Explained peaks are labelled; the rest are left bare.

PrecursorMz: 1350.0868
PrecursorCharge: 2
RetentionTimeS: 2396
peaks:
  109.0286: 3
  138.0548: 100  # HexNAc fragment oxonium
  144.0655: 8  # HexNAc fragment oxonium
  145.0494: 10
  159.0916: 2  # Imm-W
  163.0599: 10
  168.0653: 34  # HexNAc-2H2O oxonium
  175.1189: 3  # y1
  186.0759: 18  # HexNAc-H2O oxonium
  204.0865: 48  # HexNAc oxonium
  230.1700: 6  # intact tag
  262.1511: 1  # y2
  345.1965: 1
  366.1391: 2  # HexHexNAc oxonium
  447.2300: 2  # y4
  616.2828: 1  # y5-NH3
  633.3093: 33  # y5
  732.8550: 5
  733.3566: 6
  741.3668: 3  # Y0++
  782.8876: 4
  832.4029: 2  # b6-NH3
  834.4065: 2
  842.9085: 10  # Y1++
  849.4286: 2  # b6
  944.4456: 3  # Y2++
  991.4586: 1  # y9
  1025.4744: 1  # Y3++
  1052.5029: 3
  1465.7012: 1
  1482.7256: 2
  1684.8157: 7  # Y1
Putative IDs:
* (+229.16)-N(+1216.42)FTAADWGQSR at M+1, probability 90%
Modifications: a TMT 6/10/11-plex tag on the N-terminus and an N-glycan of composition HexNAc2Hex5 on N1
Elemental formula: C108[13C]4H173N20[15N]O55
Matched intensity: 86%
Cleavages seen: 5 of 10
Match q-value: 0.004
Organism: Homo sapiens
Order not shown by the fragments: N1-F2, T3-D6, G8-Q9

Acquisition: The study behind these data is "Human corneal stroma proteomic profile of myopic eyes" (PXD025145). Material from Homo sapiens was analysed. Recorded for this sample: run type: fraction series; material: corneal stroma tissue (surgical lenticule); clinical group: myopia; tmt channels: low myopia (3 pools) and high myopia (3 pools); fraction: fraction 8. Enzyme: trypsin. MS/MS on Q Exactive, fragmentation by HCD.